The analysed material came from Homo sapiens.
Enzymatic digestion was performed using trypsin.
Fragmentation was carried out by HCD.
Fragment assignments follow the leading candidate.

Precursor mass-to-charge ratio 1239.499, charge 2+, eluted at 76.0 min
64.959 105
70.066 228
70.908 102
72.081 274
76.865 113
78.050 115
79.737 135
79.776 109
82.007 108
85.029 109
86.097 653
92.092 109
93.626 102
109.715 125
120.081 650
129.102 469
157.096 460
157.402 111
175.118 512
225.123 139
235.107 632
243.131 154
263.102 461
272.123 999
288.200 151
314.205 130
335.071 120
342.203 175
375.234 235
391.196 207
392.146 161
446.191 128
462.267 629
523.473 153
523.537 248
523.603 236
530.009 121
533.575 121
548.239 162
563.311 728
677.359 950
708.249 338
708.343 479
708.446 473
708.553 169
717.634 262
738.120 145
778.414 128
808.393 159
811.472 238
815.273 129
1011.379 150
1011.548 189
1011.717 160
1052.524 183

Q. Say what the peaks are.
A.
* 272.123 = b3
* 677.359 = y6
* 563.311 = y5
* 86.097 = L/I immonium
* 120.081 = F immonium
* 235.107 = internal DF-CO
* 462.267 = y4
* 175.118 = y1
* 129.102 = a2
* 263.102 = internal DF
* 157.096 = b2
* 72.081 = V immonium
* 375.234 = y3
* 70.066 = P immonium
* 1052.524 = y9
* 548.239 = b5
* 392.146 = internal DFE
* 808.393 = y7
* 288.200 = y2

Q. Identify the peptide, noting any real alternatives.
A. GVDFESSEDDDDDPFMNTSSLR (confidence 99%)

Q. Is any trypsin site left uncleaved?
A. No missed cleavages.

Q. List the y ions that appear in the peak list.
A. y1, y2, y3, y4, y5, y6, y7 and y9.

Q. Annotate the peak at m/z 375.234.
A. The m/z 375.234 peak is y3, meaning the last 3 residues (SLR), charge 1+.